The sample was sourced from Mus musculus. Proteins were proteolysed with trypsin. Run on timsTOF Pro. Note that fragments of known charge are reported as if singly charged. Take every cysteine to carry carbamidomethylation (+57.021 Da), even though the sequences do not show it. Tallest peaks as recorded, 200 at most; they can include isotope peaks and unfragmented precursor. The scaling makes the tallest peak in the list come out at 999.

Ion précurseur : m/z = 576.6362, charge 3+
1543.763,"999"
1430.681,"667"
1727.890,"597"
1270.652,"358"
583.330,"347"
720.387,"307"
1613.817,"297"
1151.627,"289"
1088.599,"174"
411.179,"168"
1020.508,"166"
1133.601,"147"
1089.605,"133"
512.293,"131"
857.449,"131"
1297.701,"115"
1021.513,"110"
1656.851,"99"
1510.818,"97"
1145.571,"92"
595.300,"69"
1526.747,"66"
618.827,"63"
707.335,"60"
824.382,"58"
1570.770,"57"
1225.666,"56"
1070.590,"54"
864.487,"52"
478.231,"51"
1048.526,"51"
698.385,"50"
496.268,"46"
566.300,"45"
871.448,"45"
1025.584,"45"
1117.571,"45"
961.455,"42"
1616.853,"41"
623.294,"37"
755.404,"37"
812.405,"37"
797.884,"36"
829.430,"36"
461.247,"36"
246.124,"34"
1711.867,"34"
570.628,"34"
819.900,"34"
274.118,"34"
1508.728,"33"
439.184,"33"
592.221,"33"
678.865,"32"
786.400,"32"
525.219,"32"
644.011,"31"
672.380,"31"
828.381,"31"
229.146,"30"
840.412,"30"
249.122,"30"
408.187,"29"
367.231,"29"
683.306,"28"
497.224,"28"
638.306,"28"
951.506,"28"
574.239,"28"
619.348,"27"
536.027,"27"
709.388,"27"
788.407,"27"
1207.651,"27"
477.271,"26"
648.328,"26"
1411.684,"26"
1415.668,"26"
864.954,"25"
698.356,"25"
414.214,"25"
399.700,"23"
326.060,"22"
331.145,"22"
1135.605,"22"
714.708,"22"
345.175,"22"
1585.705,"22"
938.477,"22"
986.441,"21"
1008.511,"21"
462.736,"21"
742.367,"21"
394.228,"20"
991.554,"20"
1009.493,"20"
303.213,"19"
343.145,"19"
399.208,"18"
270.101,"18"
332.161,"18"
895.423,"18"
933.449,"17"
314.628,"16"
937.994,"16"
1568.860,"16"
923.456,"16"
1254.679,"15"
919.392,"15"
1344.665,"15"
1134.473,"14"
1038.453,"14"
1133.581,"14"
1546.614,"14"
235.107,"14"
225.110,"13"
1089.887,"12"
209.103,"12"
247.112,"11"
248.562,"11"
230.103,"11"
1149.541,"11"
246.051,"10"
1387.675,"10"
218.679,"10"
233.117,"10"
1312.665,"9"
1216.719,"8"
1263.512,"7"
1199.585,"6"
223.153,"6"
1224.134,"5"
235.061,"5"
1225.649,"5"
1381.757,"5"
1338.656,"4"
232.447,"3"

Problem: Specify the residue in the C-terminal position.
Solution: Arginine [R].

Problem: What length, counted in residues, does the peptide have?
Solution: Length: 14 residues.

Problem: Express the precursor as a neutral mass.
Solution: 1726.887 Da. Working: subtract the proton mass 1.00728 from the m/z, then multiply by 3.

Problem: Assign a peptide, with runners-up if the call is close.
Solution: AILCHIYHHALHSR
How sure: high
Other contenders: none found

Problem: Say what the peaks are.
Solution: internal HA at 209.103, y3 at 399.208, internal LCH at 411.179, internal HIY at 414.214, y4 at 512.293, y5-NH3 at 566.300, prec-H2O³⁺ at 570.628, internal CHIY at 574.239, y5 at 583.330, b5 at 595.300, y11-NH3²⁺ at 707.335, y6 at 720.387, y7-NH3 at 840.412, y7 at 857.449, b7 at 871.448, b8 at 1008.511, y8 at 1020.508, y8 13C at 1021.513, a9 at 1117.571, y9 at 1133.601, b9 at 1145.571, y10 at 1270.652, y11 at 1430.681, y12-NH3 at 1526.747, y12 at 1543.763, y13 at 1656.851, prec at 1727.890

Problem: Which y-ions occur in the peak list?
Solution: y3, y4, y5, y6, y7, y8, y9, y10, y11, y12 and y13.